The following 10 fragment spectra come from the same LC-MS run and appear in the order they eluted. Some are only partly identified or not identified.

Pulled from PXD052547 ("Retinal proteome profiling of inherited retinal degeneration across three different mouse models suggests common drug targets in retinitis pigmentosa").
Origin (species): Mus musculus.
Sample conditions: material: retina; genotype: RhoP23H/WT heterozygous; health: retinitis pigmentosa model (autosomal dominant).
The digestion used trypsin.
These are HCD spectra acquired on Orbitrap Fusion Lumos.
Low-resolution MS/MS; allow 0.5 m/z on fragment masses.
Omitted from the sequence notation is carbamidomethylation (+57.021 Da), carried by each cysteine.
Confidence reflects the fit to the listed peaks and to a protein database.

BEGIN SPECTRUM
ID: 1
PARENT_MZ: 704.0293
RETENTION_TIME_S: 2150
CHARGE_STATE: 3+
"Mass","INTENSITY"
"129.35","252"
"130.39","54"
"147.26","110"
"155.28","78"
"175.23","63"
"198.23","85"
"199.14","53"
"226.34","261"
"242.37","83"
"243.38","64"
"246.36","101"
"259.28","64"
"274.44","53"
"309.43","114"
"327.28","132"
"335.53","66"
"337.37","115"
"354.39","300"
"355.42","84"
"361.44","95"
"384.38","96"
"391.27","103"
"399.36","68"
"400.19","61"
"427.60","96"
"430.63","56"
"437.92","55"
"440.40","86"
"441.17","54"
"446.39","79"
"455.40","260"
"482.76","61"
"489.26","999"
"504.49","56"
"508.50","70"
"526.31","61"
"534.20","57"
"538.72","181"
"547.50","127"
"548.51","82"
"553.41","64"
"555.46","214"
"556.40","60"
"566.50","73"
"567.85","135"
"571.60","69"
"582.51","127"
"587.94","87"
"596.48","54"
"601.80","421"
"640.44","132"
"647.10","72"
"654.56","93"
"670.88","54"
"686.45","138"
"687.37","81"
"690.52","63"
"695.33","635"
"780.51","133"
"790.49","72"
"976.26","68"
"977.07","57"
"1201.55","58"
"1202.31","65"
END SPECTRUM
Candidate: KIGQQPQQPGAPPQQDYTK selected as M+1, probability 0.55; alternatively KIGQQPQQPGAPPQ[+0.9840]QDYTK, probability 0.15; alternatively KIGQQPQQ[+0.9840]PGAPPQQDYTK, probability 0.15
Interpreted peaks under the best match:
y1-18 129.35
y1 147.26
b2 242.37
a4 399.36
b4 427.60
y7^2+ 440.40
y4-18 508.50
y4 526.31
b5 555.46
b5 isotope 556.40
y11^2+ 601.80
y5 654.56
b7 780.51
y11 1201.55

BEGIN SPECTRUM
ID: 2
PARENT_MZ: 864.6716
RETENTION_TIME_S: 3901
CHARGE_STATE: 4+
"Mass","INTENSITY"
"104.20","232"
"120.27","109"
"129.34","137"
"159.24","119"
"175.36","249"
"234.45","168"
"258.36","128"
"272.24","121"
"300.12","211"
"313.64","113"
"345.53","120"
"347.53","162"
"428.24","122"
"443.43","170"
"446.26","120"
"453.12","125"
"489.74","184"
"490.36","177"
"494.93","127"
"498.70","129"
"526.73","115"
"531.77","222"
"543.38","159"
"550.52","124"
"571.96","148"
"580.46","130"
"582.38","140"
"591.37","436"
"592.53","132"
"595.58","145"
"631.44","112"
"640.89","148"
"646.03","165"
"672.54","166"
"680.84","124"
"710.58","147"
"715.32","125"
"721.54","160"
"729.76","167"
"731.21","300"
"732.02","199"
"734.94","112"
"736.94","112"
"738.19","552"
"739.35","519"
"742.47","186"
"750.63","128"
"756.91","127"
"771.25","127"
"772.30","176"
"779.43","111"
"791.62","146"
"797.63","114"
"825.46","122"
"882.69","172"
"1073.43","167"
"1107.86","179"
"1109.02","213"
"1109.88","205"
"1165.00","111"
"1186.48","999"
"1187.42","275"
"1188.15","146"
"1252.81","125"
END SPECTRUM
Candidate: AN[+0.9840]LEAFTADKDIAITSDKPAAAVGMAGSFTDAER, probability 0.60; alternatively ANLEAFTADKDIAITSDKPAAAVGMAGSFTDAER selected as M+1, probability 0.10
Either deamidation, or the instrument picked a heavier isotope.
Interpreted peaks under the best match:
imm(M) 104.20
imm(F) 120.27
a2 159.24
y1 175.36
a3 272.24
b3 300.12
y4 490.36
b10^2+ 531.77
y5 591.37
y5 isotope 592.53
b12^2+ 646.03
b14^2+ or y6 738.19
y7 825.46
b21^2+ 1073.43
b22^2+ 1109.02
b24^2+ 1186.48

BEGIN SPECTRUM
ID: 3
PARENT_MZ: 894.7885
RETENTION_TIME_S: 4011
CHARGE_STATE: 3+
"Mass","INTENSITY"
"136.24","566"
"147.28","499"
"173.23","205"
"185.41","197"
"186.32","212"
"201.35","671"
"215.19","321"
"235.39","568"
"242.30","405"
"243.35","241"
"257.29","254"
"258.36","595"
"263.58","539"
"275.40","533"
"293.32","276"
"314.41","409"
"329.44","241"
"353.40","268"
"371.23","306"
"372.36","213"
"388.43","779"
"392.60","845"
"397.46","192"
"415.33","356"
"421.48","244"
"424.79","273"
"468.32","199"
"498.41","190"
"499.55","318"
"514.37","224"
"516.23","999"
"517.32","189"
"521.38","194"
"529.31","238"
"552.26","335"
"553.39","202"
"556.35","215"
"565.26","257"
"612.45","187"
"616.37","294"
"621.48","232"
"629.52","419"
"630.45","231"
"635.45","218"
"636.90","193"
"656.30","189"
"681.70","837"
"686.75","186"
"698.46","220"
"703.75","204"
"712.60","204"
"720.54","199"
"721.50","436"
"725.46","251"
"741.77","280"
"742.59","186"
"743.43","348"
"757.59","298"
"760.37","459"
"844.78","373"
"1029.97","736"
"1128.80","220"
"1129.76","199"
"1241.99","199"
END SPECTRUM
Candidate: AELTNSGSPYYQELVGQSQLQLQK selected as M+1, probability 0.90
PTMs: none; Molecular formula: C117H185N31O41; Protein's organism: Mus musculus
Interpreted peaks:
imm(Y) 136.24
y1 147.28
a2 173.23
b2 201.35
y2-18 257.29
y2 275.40
b3 314.41
y3 388.43
b4-18 397.46
b4 415.33
y4-18 498.41
y4 516.23
y4 isotope 517.32
b5 529.31
y10^2+ 565.26
b6 616.37
y11^2+ 621.48
y5 629.52
b12^2+ or b7-17 656.30
y6 757.59
b8 760.37
y7 844.78
y9 1029.97
y10 1128.80
y10 isotope 1129.76
y11 1241.99

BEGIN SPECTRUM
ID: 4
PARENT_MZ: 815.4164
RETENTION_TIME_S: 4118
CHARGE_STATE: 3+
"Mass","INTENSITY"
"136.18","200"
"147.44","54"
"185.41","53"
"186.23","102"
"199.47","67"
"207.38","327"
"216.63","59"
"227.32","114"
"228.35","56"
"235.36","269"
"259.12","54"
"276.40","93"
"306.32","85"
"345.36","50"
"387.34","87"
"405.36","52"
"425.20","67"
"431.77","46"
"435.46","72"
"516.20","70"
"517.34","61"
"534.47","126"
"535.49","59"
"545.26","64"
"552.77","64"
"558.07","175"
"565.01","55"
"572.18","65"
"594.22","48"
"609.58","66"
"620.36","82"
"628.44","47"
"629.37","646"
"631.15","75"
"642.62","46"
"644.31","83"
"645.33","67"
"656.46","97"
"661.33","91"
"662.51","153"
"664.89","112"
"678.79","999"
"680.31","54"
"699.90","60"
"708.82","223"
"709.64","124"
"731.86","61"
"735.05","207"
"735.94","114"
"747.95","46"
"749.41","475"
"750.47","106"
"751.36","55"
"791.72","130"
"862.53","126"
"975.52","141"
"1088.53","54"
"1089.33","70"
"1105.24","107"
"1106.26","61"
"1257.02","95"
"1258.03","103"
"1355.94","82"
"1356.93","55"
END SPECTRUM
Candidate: AYAEELASHGLNVILISQEEEK selected as M+1, probability 0.55; alternatively AYAEELASHGLN[+0.9840]VILISQEEEK, probability 0.30
Either deamidation, or the instrument picked a heavier isotope.
Protein's organism: Mus musculus
Interpreted peaks under the best match:
imm(Y) 136.18
y1 147.44
a2 207.38
b2 235.36
y2 276.40
b3 306.32
y3-18 387.34
y3 405.36
b4 435.46
y4 534.47
y4 isotope 535.49
y9^2+ 545.26
b11^2+ 572.18
y11-18^2+ 642.62
y5 662.51
b13^2+ 678.79
b14^2+ 735.05
y6 749.41
y6 isotope 750.47
b15^2+ or y21^3+ 791.72
y7 862.53
y8 975.52
y20^2+ 1105.24
b12 1257.02
b13 1355.94
b13 isotope 1356.93

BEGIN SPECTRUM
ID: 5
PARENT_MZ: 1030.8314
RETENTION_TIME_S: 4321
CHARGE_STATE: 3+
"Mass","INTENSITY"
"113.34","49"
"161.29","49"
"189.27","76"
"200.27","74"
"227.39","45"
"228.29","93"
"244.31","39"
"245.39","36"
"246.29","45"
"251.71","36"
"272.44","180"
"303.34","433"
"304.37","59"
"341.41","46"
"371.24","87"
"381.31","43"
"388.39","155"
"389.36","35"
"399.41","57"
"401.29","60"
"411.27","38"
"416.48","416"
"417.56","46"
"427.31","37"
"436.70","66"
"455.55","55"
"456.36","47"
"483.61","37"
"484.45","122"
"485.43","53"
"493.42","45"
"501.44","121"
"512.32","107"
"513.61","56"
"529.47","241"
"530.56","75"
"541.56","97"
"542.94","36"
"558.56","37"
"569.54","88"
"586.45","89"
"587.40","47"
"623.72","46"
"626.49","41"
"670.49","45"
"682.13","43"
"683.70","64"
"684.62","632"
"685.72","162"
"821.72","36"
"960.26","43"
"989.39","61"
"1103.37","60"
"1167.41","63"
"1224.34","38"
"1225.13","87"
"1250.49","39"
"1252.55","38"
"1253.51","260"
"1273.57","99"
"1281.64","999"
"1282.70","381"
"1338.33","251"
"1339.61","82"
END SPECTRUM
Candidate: GMNLLGGDENLGPEVGMQ[+0.9840]ETLLHPGEEPR, probability 0.45; alternatively GMNLLGGDEN[+0.9840]LGPEVGMQETLLHPGEEPR, probability 0.20; alternatively GMNLLGGDENLGPEVGMQETLLHPGEEPR selected as M+1, probability 0.10
Interpreted peaks under the best match:
a2 161.29
b2 189.27
y2 272.44
b3 303.34
a4 388.39
b4-17 399.41
y3 401.29
b4 416.48
b4 isotope 417.56
a5 or b10^2+ 501.44
b5-17 or y4-18 512.32
b5 529.47
b6-17 or y5-18 569.54
b6 586.45
b7-17 626.49
y6 684.62
y6 isotope 685.72
y7 821.72
y18^2+ 989.39
y21^2+ 1167.41
y23^2+ 1253.51
y25^2+ 1338.33

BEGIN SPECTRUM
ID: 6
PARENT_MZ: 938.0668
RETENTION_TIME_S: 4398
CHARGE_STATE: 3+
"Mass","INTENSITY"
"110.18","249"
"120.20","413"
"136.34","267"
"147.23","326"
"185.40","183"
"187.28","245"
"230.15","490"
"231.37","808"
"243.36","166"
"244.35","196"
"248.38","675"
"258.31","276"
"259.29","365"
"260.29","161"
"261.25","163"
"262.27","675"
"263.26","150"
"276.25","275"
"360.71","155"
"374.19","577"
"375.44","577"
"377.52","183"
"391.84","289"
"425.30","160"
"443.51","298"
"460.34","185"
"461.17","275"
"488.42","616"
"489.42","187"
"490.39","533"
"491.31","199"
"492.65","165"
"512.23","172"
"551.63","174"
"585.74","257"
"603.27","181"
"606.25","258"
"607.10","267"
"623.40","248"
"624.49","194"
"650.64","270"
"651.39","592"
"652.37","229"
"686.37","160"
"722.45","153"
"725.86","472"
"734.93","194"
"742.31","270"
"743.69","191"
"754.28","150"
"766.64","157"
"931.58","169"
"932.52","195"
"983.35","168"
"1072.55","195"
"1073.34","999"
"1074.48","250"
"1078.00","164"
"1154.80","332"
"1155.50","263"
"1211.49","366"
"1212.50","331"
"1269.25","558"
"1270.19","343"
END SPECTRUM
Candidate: QFDN[+0.9840]YGEEFTMHDTIGCYLDIDK, probability 0.35; alternatively QFDNYGEEFTMHDTIGCYLDIDK selected as M+1, probability 0.20; alternatively Q[+0.9840]FDNYGEEFTMHDTIGCYLDIDK, probability 0.15
Interpreted peaks under the best match:
imm(H) 110.18
imm(F) 120.20
y1 147.23
a2 248.38
b2-18 258.31
y2 262.27
b2 276.25
y3 375.44
y4 490.39
y4 isotope 491.31
b5-18 651.39
y6 766.64
prec-18^3+ 932.52
y18^2+ 1072.55
y20^2+ 1211.49
y21^2+ 1269.25

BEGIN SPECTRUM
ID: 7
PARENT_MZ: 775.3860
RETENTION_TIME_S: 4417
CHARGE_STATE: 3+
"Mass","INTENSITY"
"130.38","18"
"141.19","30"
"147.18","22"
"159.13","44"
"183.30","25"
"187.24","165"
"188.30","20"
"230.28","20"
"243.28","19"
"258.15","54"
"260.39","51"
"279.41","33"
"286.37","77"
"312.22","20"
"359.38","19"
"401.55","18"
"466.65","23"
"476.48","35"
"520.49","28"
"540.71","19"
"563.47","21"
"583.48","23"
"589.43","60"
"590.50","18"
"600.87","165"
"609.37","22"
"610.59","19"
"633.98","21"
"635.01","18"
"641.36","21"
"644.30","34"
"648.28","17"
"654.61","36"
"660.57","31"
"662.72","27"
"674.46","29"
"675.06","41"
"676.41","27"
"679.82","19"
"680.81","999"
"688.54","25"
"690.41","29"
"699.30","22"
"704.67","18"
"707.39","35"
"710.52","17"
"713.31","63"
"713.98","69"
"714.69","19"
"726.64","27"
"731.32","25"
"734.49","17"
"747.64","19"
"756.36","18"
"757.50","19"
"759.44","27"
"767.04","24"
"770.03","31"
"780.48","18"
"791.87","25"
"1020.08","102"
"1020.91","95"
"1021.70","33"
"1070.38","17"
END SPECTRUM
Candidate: GEVPCTVTTASPLDDAVLSELK and a sodium ion in place of a proton (+21.982 Da), position not fixed by the fragments, probability 0.90
Protein's organism: Mus musculus
Interpreted peaks:
y1 147.18
b2 187.24
y2 260.39
b3 286.37
y4 476.48
y5 589.43
y5 isotope 590.50
b12^2+ 600.87
b6 644.30
y6 688.54
y13^2+ 690.41
y19^2+ 1020.08

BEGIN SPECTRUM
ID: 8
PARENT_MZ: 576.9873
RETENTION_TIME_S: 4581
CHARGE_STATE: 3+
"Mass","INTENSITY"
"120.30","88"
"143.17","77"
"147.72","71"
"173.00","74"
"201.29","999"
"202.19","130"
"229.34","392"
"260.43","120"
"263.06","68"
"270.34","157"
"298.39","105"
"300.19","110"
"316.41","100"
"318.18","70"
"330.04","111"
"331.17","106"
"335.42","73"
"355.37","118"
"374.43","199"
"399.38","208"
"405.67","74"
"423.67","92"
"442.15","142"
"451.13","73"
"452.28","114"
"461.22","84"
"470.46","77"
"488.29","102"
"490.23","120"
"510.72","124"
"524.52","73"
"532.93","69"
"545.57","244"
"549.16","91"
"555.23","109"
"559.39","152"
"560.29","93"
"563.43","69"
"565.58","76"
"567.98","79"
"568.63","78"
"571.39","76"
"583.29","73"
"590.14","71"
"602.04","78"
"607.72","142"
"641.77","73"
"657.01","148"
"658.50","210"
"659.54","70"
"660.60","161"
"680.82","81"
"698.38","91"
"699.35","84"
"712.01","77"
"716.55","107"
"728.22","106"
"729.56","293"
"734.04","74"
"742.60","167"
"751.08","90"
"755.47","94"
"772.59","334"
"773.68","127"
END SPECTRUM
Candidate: no reliable match

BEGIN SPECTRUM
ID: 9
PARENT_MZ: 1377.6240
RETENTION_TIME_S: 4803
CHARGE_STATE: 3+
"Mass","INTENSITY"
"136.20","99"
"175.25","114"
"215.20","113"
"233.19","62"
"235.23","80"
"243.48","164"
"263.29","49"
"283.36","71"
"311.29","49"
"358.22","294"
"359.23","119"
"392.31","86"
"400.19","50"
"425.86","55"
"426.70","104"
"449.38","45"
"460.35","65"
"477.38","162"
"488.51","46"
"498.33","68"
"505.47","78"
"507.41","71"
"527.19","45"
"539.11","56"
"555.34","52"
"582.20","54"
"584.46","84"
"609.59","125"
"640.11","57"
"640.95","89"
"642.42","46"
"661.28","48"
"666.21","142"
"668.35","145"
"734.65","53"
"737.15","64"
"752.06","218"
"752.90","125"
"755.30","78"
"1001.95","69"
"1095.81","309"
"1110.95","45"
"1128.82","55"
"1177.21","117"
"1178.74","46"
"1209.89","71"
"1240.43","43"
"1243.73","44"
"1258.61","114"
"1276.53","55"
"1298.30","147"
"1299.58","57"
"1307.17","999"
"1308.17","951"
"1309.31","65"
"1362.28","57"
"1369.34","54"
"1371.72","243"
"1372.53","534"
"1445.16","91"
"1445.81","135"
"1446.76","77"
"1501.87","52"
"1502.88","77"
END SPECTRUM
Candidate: LEDFYSASSELFEPYYGEGGVDGDGDITRPEN[+0.9840]INAFR, probability 0.35; alternatively LEDFYSASSELFEPYYGEGGVDGDGDITRPENIN[+0.9840]AFR, probability 0.05
These differ only in where the modification sits.
Interpreted peaks under the best match:
imm(Y) 136.20
y1 175.25
a2 215.20
b3 358.22
a4 477.38
b4 505.47
y4 507.41
b5 668.35
b6 755.30
y21^2+ 1095.81
y22^2+ 1177.21
y33^3+ 1209.89
y23^2+ 1258.61
y24-18^2+ 1298.30
y24^2+ 1307.17
y26^2+ 1445.16
y27^2+ 1501.87

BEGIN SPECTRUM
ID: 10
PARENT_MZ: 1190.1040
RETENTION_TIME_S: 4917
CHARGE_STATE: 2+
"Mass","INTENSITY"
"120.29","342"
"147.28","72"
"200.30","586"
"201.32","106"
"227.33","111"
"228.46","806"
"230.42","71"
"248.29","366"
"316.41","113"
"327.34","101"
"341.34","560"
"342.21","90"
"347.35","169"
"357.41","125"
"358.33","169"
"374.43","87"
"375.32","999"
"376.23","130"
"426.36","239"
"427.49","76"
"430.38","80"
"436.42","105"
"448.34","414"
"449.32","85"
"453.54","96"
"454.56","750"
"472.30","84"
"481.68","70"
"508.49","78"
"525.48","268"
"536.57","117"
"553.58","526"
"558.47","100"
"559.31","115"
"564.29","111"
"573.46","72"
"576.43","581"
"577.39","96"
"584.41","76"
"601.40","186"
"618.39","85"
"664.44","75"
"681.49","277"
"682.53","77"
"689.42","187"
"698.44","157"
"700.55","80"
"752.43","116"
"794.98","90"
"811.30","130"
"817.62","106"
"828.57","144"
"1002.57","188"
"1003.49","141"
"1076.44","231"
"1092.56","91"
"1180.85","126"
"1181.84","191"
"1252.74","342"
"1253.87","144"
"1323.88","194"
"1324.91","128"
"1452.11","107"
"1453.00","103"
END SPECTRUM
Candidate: NLFPENLVQ[+0.9840]ACFQQIQTVTK, probability 0.85; alternatively NLFPENLVQACFQQIQTVTK selected as M+1, probability 0.10
PTMs: deamidation on Q9; Molecular formula: C106H167N27O33S; Protein's organism: Mus musculus
Interpreted peaks under the best match:
imm(F) 120.29
y1 147.28
a2 200.30
y2-18 230.42
y2 248.29
y3 or a3 347.35
b3-18 357.41
b3-17 358.33
b3 375.32
b3 isotope 376.23
y4-18 430.38
y4 448.34
y4 isotope 449.32
b4 472.30
y5-18 558.47
a5 573.46
y5 576.43
y5 isotope 577.39
b5-17 584.41
b5 601.40
y6 689.42
b6-17 698.44
y7 817.62
b7 828.57
y9 1092.56
y10 1252.74
y10 isotope 1253.87
y11 1323.88
y11 isotope 1324.91